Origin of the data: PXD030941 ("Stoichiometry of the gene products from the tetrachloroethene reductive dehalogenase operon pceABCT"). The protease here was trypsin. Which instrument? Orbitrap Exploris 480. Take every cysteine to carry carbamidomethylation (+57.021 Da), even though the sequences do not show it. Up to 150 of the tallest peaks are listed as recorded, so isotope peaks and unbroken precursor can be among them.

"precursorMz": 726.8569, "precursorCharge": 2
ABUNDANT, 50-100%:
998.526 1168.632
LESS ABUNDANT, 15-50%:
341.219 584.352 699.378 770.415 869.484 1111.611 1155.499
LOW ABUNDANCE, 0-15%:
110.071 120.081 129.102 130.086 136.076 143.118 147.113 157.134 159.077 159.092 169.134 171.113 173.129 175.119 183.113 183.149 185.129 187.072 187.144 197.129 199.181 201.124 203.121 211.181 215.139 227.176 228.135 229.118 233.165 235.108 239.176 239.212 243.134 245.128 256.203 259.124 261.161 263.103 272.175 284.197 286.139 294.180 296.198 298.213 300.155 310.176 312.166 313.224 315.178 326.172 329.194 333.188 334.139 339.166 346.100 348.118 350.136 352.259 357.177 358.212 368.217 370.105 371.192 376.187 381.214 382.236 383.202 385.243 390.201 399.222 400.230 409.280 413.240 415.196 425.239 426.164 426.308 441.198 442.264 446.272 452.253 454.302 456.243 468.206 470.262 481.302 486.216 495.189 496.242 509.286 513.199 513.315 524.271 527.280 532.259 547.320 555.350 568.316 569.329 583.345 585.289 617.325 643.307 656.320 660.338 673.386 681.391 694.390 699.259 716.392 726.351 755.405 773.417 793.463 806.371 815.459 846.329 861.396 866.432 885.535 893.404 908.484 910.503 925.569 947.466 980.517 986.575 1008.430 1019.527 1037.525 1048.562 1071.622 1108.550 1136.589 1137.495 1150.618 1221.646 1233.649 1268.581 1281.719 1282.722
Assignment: ALIFDSYFDAYK
Posterior probability: 0.99
Chemical formula: C71H97N13O20; Theoretical neutral mass: 1451.6973 Da; Precursor mass error: +1.4 ppm; Bonds covered: 10 of 11; Measured neutral mass: 1451.699 Da; Stretches of unproven order: A1-L2
Identified fragments:
1155.499 → y9
120.081 → imm. F
1008.430 → y8
185.129 → b2
157.134 → a2
136.076 → imm. Y
893.404 → y7
129.102 → y1-H2O
1268.581 → y10
147.113 → y1
381.214 → y3
643.307 → y5
496.242 → y4
806.371 → y6
298.213 → b3
310.176 → y2
130.086 → y1-NH3
1137.495 → y9-H2O